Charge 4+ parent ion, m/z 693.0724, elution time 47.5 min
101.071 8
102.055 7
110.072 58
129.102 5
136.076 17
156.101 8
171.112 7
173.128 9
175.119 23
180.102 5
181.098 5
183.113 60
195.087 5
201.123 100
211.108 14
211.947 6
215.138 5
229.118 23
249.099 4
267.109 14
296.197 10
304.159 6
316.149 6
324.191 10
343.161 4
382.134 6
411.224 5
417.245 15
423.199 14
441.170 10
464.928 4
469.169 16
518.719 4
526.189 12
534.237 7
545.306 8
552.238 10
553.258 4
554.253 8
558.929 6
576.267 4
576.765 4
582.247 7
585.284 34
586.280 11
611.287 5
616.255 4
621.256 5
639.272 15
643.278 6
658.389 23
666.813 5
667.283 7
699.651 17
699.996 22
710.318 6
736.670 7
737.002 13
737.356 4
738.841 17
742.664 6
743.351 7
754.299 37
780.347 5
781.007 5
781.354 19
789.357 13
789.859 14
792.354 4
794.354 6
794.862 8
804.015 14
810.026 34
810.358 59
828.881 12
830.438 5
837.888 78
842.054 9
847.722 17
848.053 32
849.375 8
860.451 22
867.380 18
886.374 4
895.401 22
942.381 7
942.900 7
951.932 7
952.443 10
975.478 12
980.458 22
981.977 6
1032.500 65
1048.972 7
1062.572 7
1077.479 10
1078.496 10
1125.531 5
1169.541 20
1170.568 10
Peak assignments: immonium Q (101.071); a1 (102.055); immonium H (110.072); immonium Y (136.076); internal GI (171.112); y1 (175.119); internal HG (195.087); a2 (201.123); b2-H2O (211.108); b2 (229.118); internal EH-H2O (249.099); internal EH (267.109); y2 (304.159); internal ISD (316.149); b3-H2O (324.191); internal PTGS (343.161); internal DEH (382.134); b4-H2O (411.224); y3 (417.245); internal HGID (423.199); internal SDEH (469.169); y4 (545.306); y15 3+ (558.929); y10-H2O 2+ (576.267); y10-NH3 2+ (576.765); y10 2+ (585.284); internal PTGSYH (643.278); y5 (658.389); y11 2+ (666.813); y19 3+ (699.651); y12 2+ (710.318); y13 2+ (738.841); y20 3+ (742.664); y14-H2O 2+ (780.347); y21 3+ (781.007); y14 2+ (789.357); y14 2+ isotope (789.859); b7-H2O (792.354); y22 3+ (810.026); b7 (810.358); y15-H2O 2+ (828.881); y15 2+ (837.888); y23 3+ (847.722); y23 3+ isotope (848.053); b8-H2O (849.375); y7 (860.451); b8 (867.380); y16 2+ (895.401); y17 2+ (951.932); y8 (975.478); b9 (980.458); y9 (1032.500); y19 2+ (1048.972); b10-H2O (1077.479); y10 (1169.541)
Proposed peptide: EVISDEHGIDPTGSYHGDSDLQLER
Conf.: 99%
Not ruled out: nothing close
Elemental formula: C116H177N33O46; Calculated mass: 2768.2525 Da; Matched intensity: 69%; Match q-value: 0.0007; Neutral mass: 2768.260 Da; Peptide ends: one end was not made by the enzyme

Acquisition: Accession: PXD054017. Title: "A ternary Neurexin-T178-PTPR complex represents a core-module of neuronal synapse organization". Species in the dataset: Mus musculus and Rattus norvegicus. Protein digestion was performed with trypsin.